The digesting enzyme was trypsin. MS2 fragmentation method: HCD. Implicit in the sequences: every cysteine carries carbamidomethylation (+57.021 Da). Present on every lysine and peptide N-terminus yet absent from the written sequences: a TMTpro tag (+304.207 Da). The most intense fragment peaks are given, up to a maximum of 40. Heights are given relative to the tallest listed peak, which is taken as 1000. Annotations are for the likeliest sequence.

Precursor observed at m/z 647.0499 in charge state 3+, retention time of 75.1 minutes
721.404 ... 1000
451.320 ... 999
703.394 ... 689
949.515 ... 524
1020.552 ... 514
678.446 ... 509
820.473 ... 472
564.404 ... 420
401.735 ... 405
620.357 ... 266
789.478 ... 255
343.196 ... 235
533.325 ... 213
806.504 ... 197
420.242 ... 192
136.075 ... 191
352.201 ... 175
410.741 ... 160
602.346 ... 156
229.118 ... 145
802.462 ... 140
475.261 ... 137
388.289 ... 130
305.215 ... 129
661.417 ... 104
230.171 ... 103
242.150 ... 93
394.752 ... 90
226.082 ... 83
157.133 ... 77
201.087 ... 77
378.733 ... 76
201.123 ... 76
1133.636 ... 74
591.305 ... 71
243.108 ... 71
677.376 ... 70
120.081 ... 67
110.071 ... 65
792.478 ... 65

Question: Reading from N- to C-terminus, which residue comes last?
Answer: Lysine [K].

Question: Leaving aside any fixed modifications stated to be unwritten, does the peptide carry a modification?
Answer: Negative.

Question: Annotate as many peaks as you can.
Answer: int(EA) 201.087; int(LS) 201.123; int(VE) 229.118; int(LQ) 242.150; int(QN) 243.108; whole tag 305.215; b1 420.242; y1 451.320; b2 533.325; y2 564.404; b3-H2O 602.346; b3 620.357; y3-NH3 661.417; y3 678.446; b4-H2O 703.394; b4 721.404; y4-NH3 789.478; a5 792.478; b5-H2O 802.462; y4 806.504; b5 820.473; b6 949.515; b7 1020.552; b8 1133.636

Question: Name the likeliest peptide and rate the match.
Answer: DLSTVEALQNLK - almost certain, 99%

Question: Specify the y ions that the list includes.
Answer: y1, y2, y3 and y4.

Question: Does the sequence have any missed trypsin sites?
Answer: No, none.

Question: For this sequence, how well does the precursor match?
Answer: Expected m/z 647.0500; deviation -0.2 ppm.